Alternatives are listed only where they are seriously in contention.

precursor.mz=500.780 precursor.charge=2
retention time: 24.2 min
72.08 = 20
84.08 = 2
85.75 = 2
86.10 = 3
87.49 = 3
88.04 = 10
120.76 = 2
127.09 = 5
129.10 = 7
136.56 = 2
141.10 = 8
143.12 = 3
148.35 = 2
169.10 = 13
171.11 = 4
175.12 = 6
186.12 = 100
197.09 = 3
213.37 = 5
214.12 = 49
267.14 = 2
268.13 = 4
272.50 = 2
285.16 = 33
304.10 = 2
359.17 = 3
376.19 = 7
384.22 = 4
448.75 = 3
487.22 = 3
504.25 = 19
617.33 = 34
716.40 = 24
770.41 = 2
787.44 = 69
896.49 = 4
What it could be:
1. NVAVLQSNR (99%)
Modifications: none
Formula: C41H73N15O14
Calculated mass: 999.5461 Da
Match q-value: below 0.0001
Neutral mass: 999.545 Da
Residues the ladder does not order: N1-V2, S7-N8
Fragment assignments: 72.08 = imm V, 86.10 = imm L/I, 143.12 = VA-CO internal, 171.11 = VA internal, 175.12 = y1, 186.12 = a2, 197.09 = b2-NH3, 214.12 = b2, 267.14 = b3-H2O, 268.13 = b3-NH3, 285.16 = b3, 359.17 = y3-NH3, 376.19 = y3, 384.22 = b4, 487.22 = y4-NH3, 504.25 = y4, 617.33 = y5, 716.40 = y6, 770.41 = y7-NH3, 787.44 = y7

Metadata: Origin (species): Maribacter sp. MAR_2009_72. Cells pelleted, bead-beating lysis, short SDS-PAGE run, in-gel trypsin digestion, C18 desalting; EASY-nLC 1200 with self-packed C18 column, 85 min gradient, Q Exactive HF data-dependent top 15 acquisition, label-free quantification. Sample conditions: strain: MAR_2009_72 (DSM 29384); material: cells; medium: HaHa_100V with 0.3 g/L casamino acids; treatment: galactose; dose: 2 g/L; time: harvest at OD600 0.25. Proteins were digested with trypsin. Instrument and fragmentation method: Q Exactive HF, HCD.